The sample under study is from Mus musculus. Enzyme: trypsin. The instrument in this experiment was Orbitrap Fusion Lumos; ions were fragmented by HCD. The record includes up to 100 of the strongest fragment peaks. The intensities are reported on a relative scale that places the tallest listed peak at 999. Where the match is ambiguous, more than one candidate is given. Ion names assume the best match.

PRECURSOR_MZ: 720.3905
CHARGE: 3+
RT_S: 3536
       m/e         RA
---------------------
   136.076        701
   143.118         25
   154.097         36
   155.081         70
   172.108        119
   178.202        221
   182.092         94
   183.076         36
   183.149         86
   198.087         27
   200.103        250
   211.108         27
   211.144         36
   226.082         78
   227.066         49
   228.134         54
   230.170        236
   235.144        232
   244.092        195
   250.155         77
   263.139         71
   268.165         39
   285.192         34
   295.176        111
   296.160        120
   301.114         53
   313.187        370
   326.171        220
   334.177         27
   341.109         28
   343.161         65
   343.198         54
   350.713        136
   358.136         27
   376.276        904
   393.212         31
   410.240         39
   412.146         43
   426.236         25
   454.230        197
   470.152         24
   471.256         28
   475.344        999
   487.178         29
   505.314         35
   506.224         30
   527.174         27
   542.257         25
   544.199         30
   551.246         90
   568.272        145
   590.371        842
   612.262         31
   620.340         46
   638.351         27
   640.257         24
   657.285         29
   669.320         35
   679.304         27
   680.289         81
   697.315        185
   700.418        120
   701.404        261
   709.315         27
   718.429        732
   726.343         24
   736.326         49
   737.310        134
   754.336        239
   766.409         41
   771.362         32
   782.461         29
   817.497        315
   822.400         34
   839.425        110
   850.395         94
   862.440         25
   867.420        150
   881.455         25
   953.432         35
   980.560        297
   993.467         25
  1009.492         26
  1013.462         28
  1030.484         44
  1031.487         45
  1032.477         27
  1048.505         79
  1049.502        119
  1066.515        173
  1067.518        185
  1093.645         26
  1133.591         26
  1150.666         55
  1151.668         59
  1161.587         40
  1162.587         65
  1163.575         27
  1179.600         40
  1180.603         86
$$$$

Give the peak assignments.
ion	m/z
imm(Y)	136.08
a(2)	172.11
b(2)-H2O	182.09
b(2)-NH3	183.08
IP-CO internal	183.15
b(2)	200.10
IP internal	211.14
VQ internal	228.13
whole tag	230.17
YV-CO internal	235.14
DQ internal	244.09
YV internal	263.14
a(3)	285.19
b(3)-H2O	295.18
b(3)-NH3	296.16
NEG internal	301.11
b(3)	313.19
PLD internal	326.17
GIY internal	334.18
VQD internal	343.16
y(4)-H2O^2	350.71
DQN internal	358.14
y(1)	376.28
b(4)-NH3	393.21
b(4)	410.24
PLDQ internal	454.23
y(2)	475.34
DQNE internal	487.18
b(5)-H2O	505.31
YVQD internal	506.22
PLDQN internal	568.27
y(3)	590.37
b(6)-H2O	620.34
b(6)	638.35
PLDQNE internal	697.32
y(4)-H2O	700.42
y(4)-NH3	701.40
y(4)	718.43
b(7)	766.41
y(5)	817.50
b(8)-H2O	862.44
y(6)	980.56
b(9)	1009.49
b(10)-H2O	1048.51
b(10)	1066.52
b(10) 13C	1067.52
y(7)	1093.65
y(8)	1150.67
y(8) 13C	1151.67
b(11)-H2O	1161.59
b(11)	1179.60

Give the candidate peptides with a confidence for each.
QAIPLDQNEGIYVQDVK[+229.1629]
Probability correct: 0.99

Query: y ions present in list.
y1, y2, y3, y4, y5, y6, y7 and y8.

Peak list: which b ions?
b2, b3, b4, b6, b7, b9, b10 and b11.

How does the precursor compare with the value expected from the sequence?
Error +1.1 ppm vs. calculated m/z 720.3897.